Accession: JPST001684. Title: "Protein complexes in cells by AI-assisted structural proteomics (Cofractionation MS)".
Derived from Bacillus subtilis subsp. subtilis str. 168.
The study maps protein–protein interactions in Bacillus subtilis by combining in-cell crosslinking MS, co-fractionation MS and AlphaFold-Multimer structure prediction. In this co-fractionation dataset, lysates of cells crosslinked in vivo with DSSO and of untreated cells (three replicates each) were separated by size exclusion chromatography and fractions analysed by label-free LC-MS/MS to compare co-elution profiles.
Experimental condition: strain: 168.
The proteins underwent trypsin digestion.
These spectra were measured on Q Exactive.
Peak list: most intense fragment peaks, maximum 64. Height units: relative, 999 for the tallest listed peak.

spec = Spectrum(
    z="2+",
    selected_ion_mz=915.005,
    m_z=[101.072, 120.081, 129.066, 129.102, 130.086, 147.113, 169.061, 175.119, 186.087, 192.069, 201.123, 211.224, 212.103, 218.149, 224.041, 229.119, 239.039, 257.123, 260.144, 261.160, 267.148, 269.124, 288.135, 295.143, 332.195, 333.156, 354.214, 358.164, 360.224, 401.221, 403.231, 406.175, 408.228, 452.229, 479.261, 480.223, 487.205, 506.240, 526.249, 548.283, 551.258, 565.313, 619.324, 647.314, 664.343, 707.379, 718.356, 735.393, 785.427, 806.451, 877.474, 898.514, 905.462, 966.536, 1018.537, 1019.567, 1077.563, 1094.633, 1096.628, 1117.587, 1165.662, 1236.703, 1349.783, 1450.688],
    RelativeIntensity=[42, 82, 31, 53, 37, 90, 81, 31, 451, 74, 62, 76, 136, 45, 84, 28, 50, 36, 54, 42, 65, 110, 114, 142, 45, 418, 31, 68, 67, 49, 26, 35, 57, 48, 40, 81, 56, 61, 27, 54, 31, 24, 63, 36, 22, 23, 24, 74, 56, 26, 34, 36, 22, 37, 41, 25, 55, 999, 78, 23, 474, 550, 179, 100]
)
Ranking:
- GQFFLAAPVLGRPDAAAK (99%)
Elemental formula: C85H133N23O22
Theoretical neutral mass: 1827.9996 Da
Share of listed intensity explained: 71%
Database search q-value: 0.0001
Protein's organism: Bacillus subtilis
Measured neutral mass: 1827.995 Da
Assignments: 101.07: imm Q; 120.08: imm F; 129.10: y1-18; 130.09: y1-17; 147.11: y1; 169.06: b2-17; 186.09: b2; 201.12: y2-17; 218.15: y2; 261.16: int. FL; 267.15: int. FF-28; 295.14: int. FF; 332.20: int. FLA; 333.16: b3; 360.22: y4; 403.23: int. FLAA; 408.23: int. FFL; 452.23: a4; 480.22: b4; 647.31: b6-17; 664.34: b6; 718.36: b7-17; 735.39: b7; 785.43: y8; 898.51: y9; 1094.63: y11; 1165.66: y12; 1236.70: y13; 1349.78: y14